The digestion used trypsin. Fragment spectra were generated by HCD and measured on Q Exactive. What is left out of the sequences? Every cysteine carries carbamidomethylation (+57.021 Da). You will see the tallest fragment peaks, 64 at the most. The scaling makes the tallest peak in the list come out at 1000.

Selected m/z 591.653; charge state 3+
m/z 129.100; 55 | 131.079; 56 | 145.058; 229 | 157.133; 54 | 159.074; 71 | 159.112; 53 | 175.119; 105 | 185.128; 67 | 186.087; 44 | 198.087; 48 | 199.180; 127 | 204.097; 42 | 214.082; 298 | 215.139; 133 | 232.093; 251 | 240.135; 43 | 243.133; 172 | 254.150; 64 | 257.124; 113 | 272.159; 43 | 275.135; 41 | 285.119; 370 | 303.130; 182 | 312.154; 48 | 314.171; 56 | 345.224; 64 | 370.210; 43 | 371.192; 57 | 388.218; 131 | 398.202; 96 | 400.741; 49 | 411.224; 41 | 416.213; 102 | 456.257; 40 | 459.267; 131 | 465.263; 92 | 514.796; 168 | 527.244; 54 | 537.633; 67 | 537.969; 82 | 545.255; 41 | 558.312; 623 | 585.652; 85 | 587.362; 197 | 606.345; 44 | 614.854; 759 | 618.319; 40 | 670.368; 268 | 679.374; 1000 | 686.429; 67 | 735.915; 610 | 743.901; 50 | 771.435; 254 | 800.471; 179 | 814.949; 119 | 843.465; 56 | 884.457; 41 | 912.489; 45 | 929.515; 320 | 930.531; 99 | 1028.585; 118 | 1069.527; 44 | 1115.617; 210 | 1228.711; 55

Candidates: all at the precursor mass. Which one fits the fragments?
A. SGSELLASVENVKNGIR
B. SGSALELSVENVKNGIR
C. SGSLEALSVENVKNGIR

Candidate B.

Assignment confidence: near certain
Assigned peaks: 145.058 b(2) | 157.133 AL-CO internal | 175.119 y(1) | 185.128 AL internal | 204.097 a(3) | 214.082 b(3)-H2O | 215.139 LE-CO internal | 232.093 b(3) | 243.133 LE internal | 254.150 SAL-H2O internal | 272.159 SAL internal | 275.135 a(4) | 285.119 b(4)-H2O | 303.130 b(4) | 314.171 ALE internal | 345.224 y(3) | 388.218 a(5) | 398.202 b(5)-H2O | 400.741 y(7)^2+ | 416.213 b(5) | 456.257 y(8)-H2O^2+ | 459.267 y(4) | 465.263 y(8)^2+ | 514.796 y(9)^2+ | 527.244 b(6)-H2O | 545.255 b(6) | 558.312 y(10)^2+ | 585.652 prec-H2O^3+ | 587.362 y(5) | 606.345 y(11)-NH3^2+ | 614.854 y(11)^2+ | 670.368 y(12)-H2O^2+ | 679.374 y(12)^2+ | 686.429 y(6) | 735.915 y(13)^2+ | 771.435 y(14)^2+ | 800.471 y(7) | 814.949 y(15)^2+ | 843.465 y(16)^2+ | 912.489 y(8)-NH3 | 929.515 y(8) | 1028.585 y(9) | 1115.617 y(10) | 1228.711 y(11)